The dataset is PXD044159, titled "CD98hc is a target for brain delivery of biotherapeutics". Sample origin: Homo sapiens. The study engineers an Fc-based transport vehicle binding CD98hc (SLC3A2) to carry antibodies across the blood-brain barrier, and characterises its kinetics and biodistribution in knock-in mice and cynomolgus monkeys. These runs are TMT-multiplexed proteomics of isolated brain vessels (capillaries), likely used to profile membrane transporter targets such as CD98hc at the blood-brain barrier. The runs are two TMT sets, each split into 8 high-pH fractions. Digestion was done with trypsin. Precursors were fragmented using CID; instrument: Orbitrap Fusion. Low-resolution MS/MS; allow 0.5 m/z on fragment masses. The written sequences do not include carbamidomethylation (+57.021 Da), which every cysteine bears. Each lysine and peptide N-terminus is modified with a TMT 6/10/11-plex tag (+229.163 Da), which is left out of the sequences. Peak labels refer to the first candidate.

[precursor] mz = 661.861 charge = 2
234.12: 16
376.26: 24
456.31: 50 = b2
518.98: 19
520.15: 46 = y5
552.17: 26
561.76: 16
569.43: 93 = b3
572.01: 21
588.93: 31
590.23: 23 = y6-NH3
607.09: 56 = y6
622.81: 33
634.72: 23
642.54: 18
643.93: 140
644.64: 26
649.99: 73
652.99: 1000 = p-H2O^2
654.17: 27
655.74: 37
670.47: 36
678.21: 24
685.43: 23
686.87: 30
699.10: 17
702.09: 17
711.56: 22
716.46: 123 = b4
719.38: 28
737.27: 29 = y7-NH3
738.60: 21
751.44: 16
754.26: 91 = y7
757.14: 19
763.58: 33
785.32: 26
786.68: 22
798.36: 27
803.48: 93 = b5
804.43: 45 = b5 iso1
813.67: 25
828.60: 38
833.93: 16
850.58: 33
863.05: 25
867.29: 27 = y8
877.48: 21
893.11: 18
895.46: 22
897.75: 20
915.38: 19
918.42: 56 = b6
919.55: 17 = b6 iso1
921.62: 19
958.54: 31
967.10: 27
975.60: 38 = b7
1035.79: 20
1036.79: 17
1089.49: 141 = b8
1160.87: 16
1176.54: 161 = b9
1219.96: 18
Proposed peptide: LLLFSDGNSQ (99%)
Elemental formula: C56[13C]4H96N13[15N]O19
Calculated monoisotopic mass: 1321.7081 Da
Backbone bonds with an ion: 8 of 9
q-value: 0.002
Protein match: Collagen alpha-1(VI) chain (COL6A1, P12109)
Protein positions: 939-948
Taxon: Homo sapiens
Neutral mass: 1321.707 Da
Order taken from the database: L1-L2